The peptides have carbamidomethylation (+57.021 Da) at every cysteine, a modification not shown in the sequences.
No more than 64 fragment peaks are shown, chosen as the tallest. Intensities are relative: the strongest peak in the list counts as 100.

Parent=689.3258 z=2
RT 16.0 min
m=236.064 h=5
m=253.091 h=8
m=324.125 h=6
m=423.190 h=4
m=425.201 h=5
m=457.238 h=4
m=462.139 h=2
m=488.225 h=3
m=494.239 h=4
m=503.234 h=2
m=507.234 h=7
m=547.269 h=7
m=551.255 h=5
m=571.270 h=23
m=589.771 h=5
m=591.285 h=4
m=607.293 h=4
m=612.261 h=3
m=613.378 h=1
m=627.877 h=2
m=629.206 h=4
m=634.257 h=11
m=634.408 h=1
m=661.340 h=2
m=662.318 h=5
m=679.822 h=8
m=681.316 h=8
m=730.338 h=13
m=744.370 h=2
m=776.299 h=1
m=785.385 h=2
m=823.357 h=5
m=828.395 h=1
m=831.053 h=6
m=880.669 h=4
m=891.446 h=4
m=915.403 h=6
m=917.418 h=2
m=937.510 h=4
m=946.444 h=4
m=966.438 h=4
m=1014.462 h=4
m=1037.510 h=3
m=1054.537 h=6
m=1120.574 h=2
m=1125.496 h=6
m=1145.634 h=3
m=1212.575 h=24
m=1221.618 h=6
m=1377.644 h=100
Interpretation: DHAVQPHEVQAF
How sure: confident, 99%
Modified residues: none
Monoisotopic mass: 1376.6473 Da
Mass error: -7.4 ppm
Matched intensity: 58%
Bond coverage: 8 of 11
Protein match: chitin synthase (PDIGIT_LOCUS2086, A0A9W4XER9)
Species: Periconia digitata
Annotated peaks: 253.09: b2, 324.13: b3, 423.19: b4, 507.23: b9^2, 551.26: b5, 571.27: b10^2, 591.29: int(PHEVQ), 662.32: int(PHEVQA), 730.34: y6, 1037.51: y9-NH3, 1054.54: y9, 1212.58: b11, 1377.64: prec

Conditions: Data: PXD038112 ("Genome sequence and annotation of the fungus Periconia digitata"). Species of origin: Periconia digitata. Recorded for this sample: strain: Y3 (CNCM I-4278); material: mycelium. The proteins were cleaved with trypsin. Mass spectrometer used: timsTOF Pro.